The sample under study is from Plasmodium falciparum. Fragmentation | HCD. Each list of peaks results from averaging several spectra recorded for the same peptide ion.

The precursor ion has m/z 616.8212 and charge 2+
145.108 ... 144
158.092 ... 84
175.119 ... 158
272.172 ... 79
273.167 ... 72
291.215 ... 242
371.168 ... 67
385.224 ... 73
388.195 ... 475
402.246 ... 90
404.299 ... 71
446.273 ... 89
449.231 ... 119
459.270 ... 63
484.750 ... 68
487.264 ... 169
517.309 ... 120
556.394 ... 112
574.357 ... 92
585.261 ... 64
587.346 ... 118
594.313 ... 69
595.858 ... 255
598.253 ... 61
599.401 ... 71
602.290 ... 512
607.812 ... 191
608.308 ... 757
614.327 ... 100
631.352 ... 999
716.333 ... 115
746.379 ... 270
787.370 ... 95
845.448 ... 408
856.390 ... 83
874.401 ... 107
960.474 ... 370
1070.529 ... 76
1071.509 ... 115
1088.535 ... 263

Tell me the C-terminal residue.
Arginine (R).

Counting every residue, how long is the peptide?
10 residues.

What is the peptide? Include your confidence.
[iTRAQ4plex]-QDVDNASLAR (secure)

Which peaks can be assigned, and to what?
631.35 y6, 608.31 prec-NH3²⁺, 602.29 b4, 388.20 b2, 845.45 y8, 960.47 y9, 746.38 y7, 607.81 prec-H2O²⁺, 487.26 b3, 175.12 y1, 145.11 cleaved tag, 517.31 y5, 716.33 b5, 874.40 b7, 614.33 y6-NH3, 787.37 b6, 446.27 y4, 158.09 y1-NH3, 856.39 b7-H2O, 273.17 b1, 371.17 b2-NH3, 585.26 b4-NH3, 459.27 a3

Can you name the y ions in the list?
y1, y4, y5, y6, y7, y8 and y9.

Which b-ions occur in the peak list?
b1, b2, b3, b4, b5, b6 and b7.

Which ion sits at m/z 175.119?
m/z 175.119 is identified as y1, representing the last residue (R), charge 1+.